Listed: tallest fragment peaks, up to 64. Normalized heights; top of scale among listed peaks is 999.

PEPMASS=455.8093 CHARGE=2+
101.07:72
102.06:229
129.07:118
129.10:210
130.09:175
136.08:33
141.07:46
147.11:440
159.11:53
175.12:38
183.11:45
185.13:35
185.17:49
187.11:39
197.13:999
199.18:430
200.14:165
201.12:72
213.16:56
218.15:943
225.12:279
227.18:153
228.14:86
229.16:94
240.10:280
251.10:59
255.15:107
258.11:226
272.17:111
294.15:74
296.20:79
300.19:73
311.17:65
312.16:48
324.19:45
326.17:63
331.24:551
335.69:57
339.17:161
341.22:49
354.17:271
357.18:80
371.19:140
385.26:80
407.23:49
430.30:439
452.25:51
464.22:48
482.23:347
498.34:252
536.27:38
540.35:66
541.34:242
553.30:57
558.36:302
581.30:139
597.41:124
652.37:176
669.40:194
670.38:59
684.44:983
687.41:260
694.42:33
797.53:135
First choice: ILSVIIPR
Confidence: 0.99
Theoretical neutral mass: 909.6011 Da; Matched intensity: 22%; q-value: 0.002; Neutral mass: 909.604 Da; Cleavage: one end was not made by the enzyme
Peaks accounted for:
mz,ion
175.12,y1
199.18,a2
227.18,b2
255.15,y2-NH3
272.17,y2
296.20,b3-H2O
300.19,internal LSV
385.26,y3
498.34,y4
597.41,y5
684.44,y6
797.53,y7

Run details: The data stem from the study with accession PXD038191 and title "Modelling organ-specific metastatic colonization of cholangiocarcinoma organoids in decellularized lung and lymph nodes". In terms of species, the sample is from Homo sapiens. Experimental condition: material: decellularized lung tissue. Protease: trypsin. Acquisition details: instrument Orbitrap Fusion Lumos, fragmentation HCD.